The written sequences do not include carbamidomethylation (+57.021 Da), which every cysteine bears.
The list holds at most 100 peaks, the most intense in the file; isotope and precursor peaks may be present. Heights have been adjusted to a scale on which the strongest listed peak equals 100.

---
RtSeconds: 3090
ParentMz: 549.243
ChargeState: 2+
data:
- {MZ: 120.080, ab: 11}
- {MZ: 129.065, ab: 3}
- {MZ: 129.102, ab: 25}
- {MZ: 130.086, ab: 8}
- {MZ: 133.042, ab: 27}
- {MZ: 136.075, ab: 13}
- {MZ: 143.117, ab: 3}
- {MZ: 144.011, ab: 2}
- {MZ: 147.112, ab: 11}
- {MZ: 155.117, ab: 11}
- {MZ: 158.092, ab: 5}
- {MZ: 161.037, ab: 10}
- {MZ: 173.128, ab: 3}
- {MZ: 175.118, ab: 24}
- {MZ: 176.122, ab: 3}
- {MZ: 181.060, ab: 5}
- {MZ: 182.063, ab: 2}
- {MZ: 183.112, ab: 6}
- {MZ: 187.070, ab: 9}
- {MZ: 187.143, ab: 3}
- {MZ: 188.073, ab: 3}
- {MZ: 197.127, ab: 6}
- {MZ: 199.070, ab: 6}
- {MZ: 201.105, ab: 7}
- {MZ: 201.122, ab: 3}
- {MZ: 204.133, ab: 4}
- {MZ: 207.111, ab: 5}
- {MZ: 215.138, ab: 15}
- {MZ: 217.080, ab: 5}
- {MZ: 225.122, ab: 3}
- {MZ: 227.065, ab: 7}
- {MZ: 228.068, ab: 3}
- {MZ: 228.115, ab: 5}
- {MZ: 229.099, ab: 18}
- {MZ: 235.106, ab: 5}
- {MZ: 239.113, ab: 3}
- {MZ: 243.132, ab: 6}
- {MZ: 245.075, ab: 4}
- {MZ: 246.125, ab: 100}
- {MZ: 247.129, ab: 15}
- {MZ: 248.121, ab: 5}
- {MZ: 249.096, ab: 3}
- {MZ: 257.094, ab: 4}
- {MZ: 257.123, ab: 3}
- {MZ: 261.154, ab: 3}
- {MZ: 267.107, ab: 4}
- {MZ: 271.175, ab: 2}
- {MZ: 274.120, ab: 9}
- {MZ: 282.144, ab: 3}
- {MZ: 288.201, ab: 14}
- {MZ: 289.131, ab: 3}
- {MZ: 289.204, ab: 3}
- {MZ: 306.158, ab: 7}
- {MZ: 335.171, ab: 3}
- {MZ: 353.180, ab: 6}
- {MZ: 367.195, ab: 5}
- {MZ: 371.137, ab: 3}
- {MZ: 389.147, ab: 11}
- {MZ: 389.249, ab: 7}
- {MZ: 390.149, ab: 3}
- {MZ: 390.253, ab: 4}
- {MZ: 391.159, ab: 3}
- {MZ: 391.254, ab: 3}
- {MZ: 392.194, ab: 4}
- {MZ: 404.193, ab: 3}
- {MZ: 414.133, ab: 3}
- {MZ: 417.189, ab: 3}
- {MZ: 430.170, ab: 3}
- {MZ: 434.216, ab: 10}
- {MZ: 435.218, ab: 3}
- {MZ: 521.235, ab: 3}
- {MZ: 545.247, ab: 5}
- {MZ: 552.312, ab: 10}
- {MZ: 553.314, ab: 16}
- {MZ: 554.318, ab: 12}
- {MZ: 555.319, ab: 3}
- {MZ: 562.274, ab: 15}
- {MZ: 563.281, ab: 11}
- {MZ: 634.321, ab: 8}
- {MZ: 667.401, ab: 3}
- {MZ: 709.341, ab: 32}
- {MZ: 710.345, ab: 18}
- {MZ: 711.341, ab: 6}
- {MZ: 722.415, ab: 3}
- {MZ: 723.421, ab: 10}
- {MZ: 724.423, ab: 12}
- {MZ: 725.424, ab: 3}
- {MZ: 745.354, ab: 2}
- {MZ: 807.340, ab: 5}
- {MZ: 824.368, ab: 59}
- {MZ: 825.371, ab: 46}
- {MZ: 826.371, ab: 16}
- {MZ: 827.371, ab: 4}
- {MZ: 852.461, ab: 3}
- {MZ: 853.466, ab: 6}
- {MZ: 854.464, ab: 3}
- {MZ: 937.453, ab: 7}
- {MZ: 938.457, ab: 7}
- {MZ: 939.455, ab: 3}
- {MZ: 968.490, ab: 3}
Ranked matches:
- CLDFQQMR | near certain, 99%
Modifications: only the fixed ones; Elemental formula: C45H72N14O14S2; Bonds covered: 7 of 7; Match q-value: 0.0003; From protein: Nebulin (Neb, A0A571BF58); Peptide ends: one end was not made by the enzyme; Stretches of unproven order: none
Matched peaks:
175.12 → y(1) +R
306.16 → y(2) +M
434.22 → y(3) +Q
562.27 → y(4) +Q
709.34 → y(5) +F
824.37 → y(6) +D
937.45 → y(7) +L
274.12 → b(2) +CL
389.15 → b(3) +D
158.09 → y(1)-NH3
289.13 → y(2)-NH3
417.19 → y(3)-NH3
545.25 → y(4)-NH3
807.34 → y(6)-NH3
371.14 → b(3)-H2O
133.04 → a(1)
246.13 → a(2)
257.12 → int(QQ)
391.16 → int(DFQ)
404.19 → int(FQQ)
120.08 → F immonium
176.12 → y(1) 13C
247.13 → a(2) 13C
390.15 → b(3) 13C
435.22 → y(3) 13C
563.28 → y(4) 13C
710.35 → y(5) 13C
825.37 → y(6) 13C
826.37 → y(6) 13C2
827.37 → y(6) 13C3
938.46 → y(7) 13C
939.46 → y(7) 13C2

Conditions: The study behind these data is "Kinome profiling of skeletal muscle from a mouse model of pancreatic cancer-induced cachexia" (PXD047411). The sample analysed here came from Mus musculus. Sample details: strain: C57BL/6J; material: quadriceps muscle; extract: multiplexed kinase inhibitor bead enrichment. The proteins had been digested by trypsin. Setup: Q Exactive HF, HCD.